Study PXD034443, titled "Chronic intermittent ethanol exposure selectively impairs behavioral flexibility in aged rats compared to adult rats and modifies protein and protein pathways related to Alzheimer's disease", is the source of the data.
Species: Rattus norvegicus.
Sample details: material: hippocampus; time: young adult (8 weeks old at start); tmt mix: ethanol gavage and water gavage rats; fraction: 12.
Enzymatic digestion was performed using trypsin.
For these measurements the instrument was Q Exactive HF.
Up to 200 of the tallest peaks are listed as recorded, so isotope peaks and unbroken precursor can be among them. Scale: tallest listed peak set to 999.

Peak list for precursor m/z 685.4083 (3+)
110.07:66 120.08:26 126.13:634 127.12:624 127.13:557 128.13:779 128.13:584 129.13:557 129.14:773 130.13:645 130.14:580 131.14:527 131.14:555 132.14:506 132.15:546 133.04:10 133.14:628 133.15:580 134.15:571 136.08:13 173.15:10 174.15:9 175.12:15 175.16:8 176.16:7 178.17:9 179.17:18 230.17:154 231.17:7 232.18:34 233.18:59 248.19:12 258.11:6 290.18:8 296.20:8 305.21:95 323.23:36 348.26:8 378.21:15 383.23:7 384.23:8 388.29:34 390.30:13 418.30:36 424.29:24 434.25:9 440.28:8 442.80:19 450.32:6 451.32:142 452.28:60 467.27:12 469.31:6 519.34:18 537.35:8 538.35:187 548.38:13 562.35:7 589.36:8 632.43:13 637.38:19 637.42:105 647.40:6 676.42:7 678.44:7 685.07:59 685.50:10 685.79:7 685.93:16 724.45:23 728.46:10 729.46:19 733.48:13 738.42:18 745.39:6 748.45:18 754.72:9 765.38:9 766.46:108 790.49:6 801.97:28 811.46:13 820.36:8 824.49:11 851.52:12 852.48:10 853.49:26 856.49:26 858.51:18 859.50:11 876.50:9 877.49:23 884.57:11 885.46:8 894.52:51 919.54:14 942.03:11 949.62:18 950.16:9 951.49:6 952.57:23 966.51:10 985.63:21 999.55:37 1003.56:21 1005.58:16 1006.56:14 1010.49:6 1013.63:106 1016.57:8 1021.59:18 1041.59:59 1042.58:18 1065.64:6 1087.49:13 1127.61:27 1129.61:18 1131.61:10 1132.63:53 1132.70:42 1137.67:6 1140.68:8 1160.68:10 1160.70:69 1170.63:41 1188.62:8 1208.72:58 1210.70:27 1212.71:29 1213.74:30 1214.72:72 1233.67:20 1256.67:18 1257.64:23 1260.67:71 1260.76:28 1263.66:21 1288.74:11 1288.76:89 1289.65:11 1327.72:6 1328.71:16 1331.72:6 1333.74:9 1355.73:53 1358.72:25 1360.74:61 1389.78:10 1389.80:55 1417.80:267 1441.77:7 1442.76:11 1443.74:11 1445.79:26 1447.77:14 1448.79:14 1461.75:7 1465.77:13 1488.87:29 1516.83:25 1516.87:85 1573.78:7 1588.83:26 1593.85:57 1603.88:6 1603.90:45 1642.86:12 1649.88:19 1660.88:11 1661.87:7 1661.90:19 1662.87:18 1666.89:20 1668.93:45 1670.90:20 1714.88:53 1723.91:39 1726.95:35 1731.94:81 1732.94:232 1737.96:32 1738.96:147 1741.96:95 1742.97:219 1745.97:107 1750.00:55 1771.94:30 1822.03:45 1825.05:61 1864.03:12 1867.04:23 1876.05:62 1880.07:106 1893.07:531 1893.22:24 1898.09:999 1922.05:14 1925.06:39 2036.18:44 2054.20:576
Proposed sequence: [TMTpro]-FK[TMTpro]EFQEVSK[TMTpro]
Estimated confidence: 99%
Chemical formula: C77[13C]21H155N15[15N]6O25
Monoisotopic mass: 2053.2030 Da
Error: +0.1 ppm
Bond coverage: 8 of 8
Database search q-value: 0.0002
Measured neutral mass: 2053.203 Da
Identified fragments: 128.13 -> reporter ion, 129.14 -> reporter ion, 130.13 -> reporter ion, 126.13 -> reporter ion, 133.14 -> reporter ion, 127.12 -> reporter ion, 128.13 -> reporter ion, 130.14 -> reporter ion, 133.15 -> reporter ion, 2054.20 -> precursor, 134.15 -> reporter ion, 127.13 -> reporter ion, 129.13 -> reporter ion, 131.14 -> reporter ion, 132.15 -> reporter ion, 131.14 -> reporter ion, 132.14 -> reporter ion, 1417.80 -> b6, 538.35 -> y2, 451.32 -> y1, 766.46 -> y4, 1013.63 -> b3, 637.42 -> y3, 305.21 -> intact tag, 1288.76 -> b5, 1516.87 -> b7, 1160.70 -> b4, 452.28 -> b1, 1041.59 -> y6, 1389.80 -> a6, 894.52 -> y5, 1603.90 -> b8, 1132.70 -> a4, 1170.63 -> y7, 1488.87 -> a7, 1260.76 -> a5, 801.97 -> y8^2, 120.08 -> imm(F), 424.29 -> a1, 877.49 -> y5-NH3, 985.63 -> a3, 442.80 -> b2^2, 748.45 -> y4-H2O